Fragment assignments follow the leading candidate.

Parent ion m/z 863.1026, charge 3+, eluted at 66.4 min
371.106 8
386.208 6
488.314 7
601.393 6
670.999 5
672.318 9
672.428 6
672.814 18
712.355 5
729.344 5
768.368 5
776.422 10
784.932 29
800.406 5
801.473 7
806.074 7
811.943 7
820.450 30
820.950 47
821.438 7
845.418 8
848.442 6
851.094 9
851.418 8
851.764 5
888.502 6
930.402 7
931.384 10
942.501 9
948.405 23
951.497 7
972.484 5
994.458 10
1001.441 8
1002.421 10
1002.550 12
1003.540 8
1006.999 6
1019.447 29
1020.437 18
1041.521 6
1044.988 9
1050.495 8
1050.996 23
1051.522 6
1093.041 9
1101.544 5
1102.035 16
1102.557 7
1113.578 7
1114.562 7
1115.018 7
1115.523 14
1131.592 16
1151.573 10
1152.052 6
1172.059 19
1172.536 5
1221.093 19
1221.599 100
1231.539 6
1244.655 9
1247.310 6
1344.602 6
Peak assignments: 488.314 y(4), 601.393 y(5) +L, 672.428 y(6) +A, 801.473 y(7) +E, 888.502 y(8) +S, 1002.550 y(9) +N, 1131.592 y(10) +E, 784.932 y(14)++, 820.450 y(15)++ +A, 1101.544 y(21)++, 386.208 b(4), 948.405 b(10), 1019.447 b(11) +A, 1113.578 y(10)-H2O, 1114.562 y(10)-NH3, 776.422 y(14)-NH3++, 811.943 y(15)-NH3++, 942.501 y(18)-NH3++, 1093.041 y(21)-NH3++, 930.402 b(10)-H2O, 931.384 b(10)-NH3, 1001.441 b(11)-H2O, 1002.421 b(11)-NH3, 820.950 y(15)++ isotope
Call: ATNVGDEGGFAPNILENSEALELVK, fairly high, 90%
Modifications: none; Molecular formula: C112H179N29O41; Monoisotopic mass: 2586.2813 Da; Intensity explained: 41%; Backbone bonds with an ion: 10 of 24; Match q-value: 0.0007; Source protein: Gamma-enolase (ENO2, P09104); Residues: 204-228; Peptide ends: one end was not made by the enzyme

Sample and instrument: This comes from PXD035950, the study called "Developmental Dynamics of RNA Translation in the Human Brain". Sample source (organism): Homo sapiens. Experimental condition: material: cerebral cortex; time: adult. The peptides result from digestion with trypsin. Peptides were fragmented with CID and the spectra were recorded on LTQ Orbitrap Velos.